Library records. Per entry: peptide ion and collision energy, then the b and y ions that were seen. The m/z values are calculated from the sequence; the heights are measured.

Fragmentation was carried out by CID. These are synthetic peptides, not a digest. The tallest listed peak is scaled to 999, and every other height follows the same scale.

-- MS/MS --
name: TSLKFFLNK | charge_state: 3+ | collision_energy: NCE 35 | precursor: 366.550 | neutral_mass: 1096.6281
peak_mz	INTENSITY	annotation
147.113	27	y1
187.624	24	y3²⁺
189.087	145	b2
261.156	51	y2
261.158	51	y4²⁺
289.171	121	b5²⁺
302.171	15	b3
334.692	34	y5²⁺
374.240	56	y3
398.739	69	y6²⁺
419.247	2	b7²⁺
430.266	20	b4
455.281	999	y7²⁺
476.269	25	b8²⁺
498.797	325	y8²⁺
521.308	55	y4
577.334	5	b5
668.377	32	y5
724.403	6	b6
796.472	3	y6
837.487	2	b7

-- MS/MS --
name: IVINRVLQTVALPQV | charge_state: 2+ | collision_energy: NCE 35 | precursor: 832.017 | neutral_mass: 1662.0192
peak_mz	INTENSITY	annotation
246.145	4	y2
326.244	24	b3
343.198	604	y3
440.287	1	b4
456.282	62	y4
468.803	1	b8²⁺
519.327	2	b9²⁺
527.319	23	y5
568.861	5	b10²⁺
596.388	5	b5
604.380	66	b11²⁺
626.387	9	y6
660.922	25	b12²⁺
669.399	8	y12²⁺
695.456	4	b6
709.448	14	b13²⁺
725.941	97	y13²⁺
727.435	16	y7
773.477	29	b14²⁺
775.475	5	y14²⁺
808.540	21	b7
855.493	6	y8
936.599	24	b8
968.578	2	y9
1037.647	17	b9
1067.646	2	y10
1136.715	72	b10
1207.752	79	b11
1320.836	999	b12
1337.790	2	y12
1417.889	1	b13
1450.874	114	y13

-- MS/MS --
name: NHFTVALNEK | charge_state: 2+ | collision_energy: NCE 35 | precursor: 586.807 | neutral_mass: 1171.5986
peak_mz	INTENSITY	annotation
252.109	455	b2
276.155	24	y2
300.150	1	b5²⁺
335.669	1	b6²⁺
337.198	6	y6²⁺
390.198	89	y3
392.211	2	b7²⁺
399.178	231	b3
449.233	3	b8²⁺
500.225	54	b4
503.282	82	y4
513.754	13	b9²⁺
529.785	262	y9²⁺
574.320	198	y5
599.294	29	b5
670.331	75	b6
673.388	159	y6
774.436	642	y7
783.415	74	b7
897.458	33	b8
921.504	999	y8
1026.500	45	b9
1058.563	1	y9

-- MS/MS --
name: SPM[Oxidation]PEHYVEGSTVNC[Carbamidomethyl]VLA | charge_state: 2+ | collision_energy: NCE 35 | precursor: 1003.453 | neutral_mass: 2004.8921
peak_mz	INTENSITY	annotation
332.127	8	b3
429.180	5	b4
462.238	34	y4
558.223	27	b5
572.242	12	b10²⁺
576.281	89	y5
666.282	13	b12²⁺
675.349	42	y6
695.282	59	b6
715.816	29	b13²⁺
724.846	15	y13²⁺
772.838	105	b14²⁺
776.397	92	y7
789.367	83	y14²⁺
837.893	28	y15²⁺
852.853	466	b15²⁺
858.345	154	b7
863.429	57	y8
902.387	922	b16²⁺
911.411	69	y16²⁺
920.451	170	y9
957.413	491	b8
958.930	999	b17²⁺
1049.493	187	y10
1086.456	419	b9
1143.478	128	b10
1148.562	49	y11
1230.510	232	b11
1311.625	33	y12
1331.557	93	b12
1430.626	512	b13
1448.684	34	y13
1544.669	154	b14
1577.726	1	y14
1674.779	59	y15
1704.699	19	b15
1803.768	8	b16
1821.815	4	y16

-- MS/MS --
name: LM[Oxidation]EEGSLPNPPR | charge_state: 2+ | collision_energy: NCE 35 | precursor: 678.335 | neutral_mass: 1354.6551
peak_mz	INTENSITY	annotation
261.127	72	b2
272.172	22	y2
347.206	1	y6²⁺
369.224	429	y3
390.169	41	b3
419.233	5	y8²⁺
483.267	43	y4
519.212	102	b4
548.275	16	y10²⁺
576.233	34	b5
580.320	999	y5
621.793	66	y11²⁺
663.265	71	b6
693.404	163	y6
776.349	399	b7
780.436	89	y7
837.458	242	y8
873.402	11	b8
966.500	120	y9
987.445	263	b9
1084.498	17	b10
1095.543	335	y10
1181.551	8	b11
1242.578	1	y11

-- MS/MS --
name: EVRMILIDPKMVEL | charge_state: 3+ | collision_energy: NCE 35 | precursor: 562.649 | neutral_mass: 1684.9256
peak_mz	INTENSITY	annotation
193.113	1	b3²⁺
229.118	26	b2
261.145	18	y2
310.178	2	y5²⁺
315.176	4	b5²⁺
358.704	48	y6²⁺
360.213	12	y3
371.718	28	b6²⁺
385.219	5	b3
416.218	27	y7²⁺
428.260	67	b7²⁺
472.760	43	y8²⁺
485.773	83	b8²⁺
491.253	19	y4
516.260	9	b4
529.302	19	y9²⁺
534.299	215	b9²⁺
598.347	7	b10²⁺
619.348	5	y5
629.344	16	b5
651.364	9	y11²⁺
663.867	17	b11²⁺
713.401	236	b12²⁺
716.401	79	y6
729.415	21	y12²⁺
742.428	61	b6
777.923	999	b13²⁺
778.949	204	y13²⁺
831.428	55	y7
855.512	41	b7
944.512	16	y8
970.539	28	b8
1057.596	2	y9
1067.592	1	b9
1170.680	1	y10
1425.796	1	b12

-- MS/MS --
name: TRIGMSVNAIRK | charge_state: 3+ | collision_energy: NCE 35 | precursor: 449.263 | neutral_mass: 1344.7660
peak_mz	INTENSITY	annotation
147.113	62	y1
152.111	3	y2²⁺
186.124	17	b3²⁺
244.171	72	y4²⁺
258.156	229	b2
280.155	25	b5²⁺
301.193	229	y5²⁺
303.214	65	y2
323.671	56	b6²⁺
350.727	326	y6²⁺
371.240	96	b3
373.205	74	b7²⁺
394.243	106	y7²⁺
416.298	399	y3
428.262	662	b4
430.226	385	b8²⁺
459.763	37	y8²⁺
465.745	136	b9²⁺
487.335	490	y4
488.274	229	y9²⁺
544.816	662	y10²⁺
559.302	228	b5
600.338	334	b11²⁺
601.378	999	y5
646.334	380	b6
700.446	58	y6
745.403	200	b7
787.478	27	y7
859.445	25	b8
930.483	8	b9

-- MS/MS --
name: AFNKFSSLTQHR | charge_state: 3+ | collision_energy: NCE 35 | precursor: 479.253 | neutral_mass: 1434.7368
peak_mz	INTENSITY	annotation
156.593	10	y2²⁺
175.119	80	y1
219.113	87	b2
231.129	18	b4²⁺
271.146	97	y4²⁺
304.663	16	b5²⁺
312.178	168	y2
327.688	138	y5²⁺
333.156	40	b3
348.179	28	b6²⁺
371.204	88	y6²⁺
391.695	43	b7²⁺
414.720	91	y7²⁺
440.236	338	y3
448.237	77	b8²⁺
461.251	265	b4
488.254	92	y8²⁺
498.761	37	b9²⁺
541.284	613	y4
552.301	160	y9²⁺
562.790	13	b10²⁺
608.319	73	b5
609.323	999	y10²⁺
631.320	94	b11²⁺
654.368	89	y5
682.857	199	y11²⁺
695.351	61	b6
741.400	47	y6
782.383	170	b7
828.432	62	y7
895.467	57	b8
975.501	30	y8
996.515	12	b9
1103.596	1	y9
1124.573	10	b10

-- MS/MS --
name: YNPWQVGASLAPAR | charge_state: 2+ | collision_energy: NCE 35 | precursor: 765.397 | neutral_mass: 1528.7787
peak_mz	INTENSITY	annotation
278.114	26	b2
343.203	177	y7²⁺
343.209	177	y3
375.166	7	b3
414.246	168	y4
421.248	3	y9²⁺
485.277	5	y10²⁺
527.330	37	y5
561.246	39	b4
578.317	12	y11²⁺
614.362	102	y6
626.844	999	y12²⁺
683.865	37	y13²⁺
685.399	58	y7
689.304	110	b5
742.421	341	y8
788.373	231	b6
841.489	172	y9
845.394	16	b7
916.431	60	b8
969.548	109	y10
1003.463	25	b9
1116.547	49	b10
1155.627	23	y11
1187.584	203	b11
1252.680	169	y12
1284.637	9	b12
1355.674	50	b13

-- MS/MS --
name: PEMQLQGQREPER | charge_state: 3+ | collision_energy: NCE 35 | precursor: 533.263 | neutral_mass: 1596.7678
peak_mz	INTENSITY	annotation
152.584	1	y2²⁺
175.119	20	y1
201.111	1	y3²⁺
227.103	99	b2
265.632	1	y4²⁺
304.162	4	y2
343.683	7	y5²⁺
358.143	26	b3
401.214	44	y3
407.712	5	y6²⁺
436.223	47	y7²⁺
486.202	24	b4
500.252	74	y8²⁺
556.794	123	y9²⁺
599.286	42	b5
599.288	42	b10²⁺
620.823	170	y10²⁺
647.814	3	b11²⁺
686.344	999	y11²⁺
686.358	999	y5
712.335	36	b12²⁺
727.344	8	b6
750.865	372	y12²⁺
784.366	2	b7
814.417	2	y6
871.438	1	y7
912.424	1	b8
1068.526	2	b9
1197.568	6	b10

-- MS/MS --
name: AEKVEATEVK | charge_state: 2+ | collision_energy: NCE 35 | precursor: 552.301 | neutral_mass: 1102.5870
peak_mz	INTENSITY	annotation
201.087	35	b2
246.181	361	y2
274.158	1	y5²⁺
329.182	85	b3
375.224	44	y3
428.250	420	b4
429.714	8	b8²⁺
452.261	999	y8²⁺
476.271	74	y4
516.782	93	y9²⁺
547.309	97	y5
557.293	14	b5
628.330	54	b6
676.351	796	y6
729.378	35	b7
775.420	907	y7
858.420	330	b8
903.515	195	y8
957.489	136	b9
1032.557	2	y9